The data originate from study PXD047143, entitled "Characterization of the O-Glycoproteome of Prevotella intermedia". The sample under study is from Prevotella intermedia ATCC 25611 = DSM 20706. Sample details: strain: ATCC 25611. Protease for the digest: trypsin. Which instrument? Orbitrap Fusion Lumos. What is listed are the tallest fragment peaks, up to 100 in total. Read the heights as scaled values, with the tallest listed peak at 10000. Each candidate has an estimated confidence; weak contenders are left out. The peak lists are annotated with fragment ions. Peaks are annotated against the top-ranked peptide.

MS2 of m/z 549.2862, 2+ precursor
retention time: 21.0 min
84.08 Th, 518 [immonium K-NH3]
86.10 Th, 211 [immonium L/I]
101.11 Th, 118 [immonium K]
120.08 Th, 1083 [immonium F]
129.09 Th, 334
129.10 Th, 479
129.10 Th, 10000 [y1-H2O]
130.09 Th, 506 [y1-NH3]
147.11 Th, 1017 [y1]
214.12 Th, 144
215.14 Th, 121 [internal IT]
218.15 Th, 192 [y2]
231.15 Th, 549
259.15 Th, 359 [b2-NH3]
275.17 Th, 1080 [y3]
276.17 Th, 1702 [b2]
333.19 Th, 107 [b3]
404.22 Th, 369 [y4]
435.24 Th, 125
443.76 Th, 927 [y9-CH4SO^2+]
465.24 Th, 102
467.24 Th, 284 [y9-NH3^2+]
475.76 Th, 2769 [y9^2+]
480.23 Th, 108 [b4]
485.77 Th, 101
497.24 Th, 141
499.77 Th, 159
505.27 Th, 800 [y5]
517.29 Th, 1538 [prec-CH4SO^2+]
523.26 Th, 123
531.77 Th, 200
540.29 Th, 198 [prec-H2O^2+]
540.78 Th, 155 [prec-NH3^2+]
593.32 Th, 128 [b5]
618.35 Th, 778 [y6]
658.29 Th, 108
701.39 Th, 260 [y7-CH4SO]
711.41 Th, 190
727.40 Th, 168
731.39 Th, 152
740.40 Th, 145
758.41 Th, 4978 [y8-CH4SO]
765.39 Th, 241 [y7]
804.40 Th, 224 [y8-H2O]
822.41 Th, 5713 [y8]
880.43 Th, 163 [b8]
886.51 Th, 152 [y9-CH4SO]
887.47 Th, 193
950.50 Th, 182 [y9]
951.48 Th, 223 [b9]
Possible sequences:
* FKGM[+15.9949]ITEGAK - 0.99
PTMs: oxidation on M4
Molecular formula: C48H80N12O15S
Calculated monoisotopic mass: 1096.5587 Da
Share of listed intensity explained: 92%
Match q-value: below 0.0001
Order taken from the database: none